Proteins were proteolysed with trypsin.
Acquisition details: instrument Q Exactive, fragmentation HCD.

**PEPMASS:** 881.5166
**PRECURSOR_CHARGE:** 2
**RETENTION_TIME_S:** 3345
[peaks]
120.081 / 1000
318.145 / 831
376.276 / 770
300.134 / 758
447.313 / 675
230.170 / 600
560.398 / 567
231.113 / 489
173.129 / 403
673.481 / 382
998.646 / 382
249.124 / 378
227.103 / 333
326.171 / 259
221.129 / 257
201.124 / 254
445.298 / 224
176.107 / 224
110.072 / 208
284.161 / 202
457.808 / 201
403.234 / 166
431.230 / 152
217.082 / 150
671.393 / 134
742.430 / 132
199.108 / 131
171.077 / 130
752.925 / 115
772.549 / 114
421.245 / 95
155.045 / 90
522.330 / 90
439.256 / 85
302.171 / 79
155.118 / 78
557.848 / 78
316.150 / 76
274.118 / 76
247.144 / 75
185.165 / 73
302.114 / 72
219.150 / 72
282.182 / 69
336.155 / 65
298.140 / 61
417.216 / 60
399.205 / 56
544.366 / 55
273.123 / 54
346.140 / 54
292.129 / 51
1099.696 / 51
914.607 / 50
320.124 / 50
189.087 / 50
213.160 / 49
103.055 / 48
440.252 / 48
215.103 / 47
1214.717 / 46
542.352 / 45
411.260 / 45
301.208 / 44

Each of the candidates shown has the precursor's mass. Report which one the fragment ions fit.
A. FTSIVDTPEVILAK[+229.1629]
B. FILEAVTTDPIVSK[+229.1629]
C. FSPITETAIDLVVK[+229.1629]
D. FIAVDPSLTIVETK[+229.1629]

Candidate A.

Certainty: very high, 98%
Assignments: 120.081 (imm. F), 171.077 (int(TS-H2O)), 173.129 (int(SI-CO)), 185.165 (int(IV-CO)), 189.087 (int(TS)), 199.108 (int(TP)), 201.124 (int(SI)), 213.160 (int(IV)), 215.103 (int(VD)), 217.082 (int(DT)), 221.129 (a2), 227.103 (int(PE)), 230.170 (tag ion), 231.113 (b2-H2O), 249.124 (b2), 284.161 (int(TSI-H2O)), 298.140 (int(VDT-H2O)), 302.171 (int(TSI)), 316.150 (int(VDT)), 318.145 (b3-H2O), 326.171 (int(PEV)), 336.155 (b3), 376.276 (y1), 431.230 (b4-H2O), 439.256 (int(PEVI)), 447.313 (y2), 560.398 (y3), 673.481 (y4), 772.549 (y5), 998.646 (y7), 1099.696 (y8), 1214.717 (y9)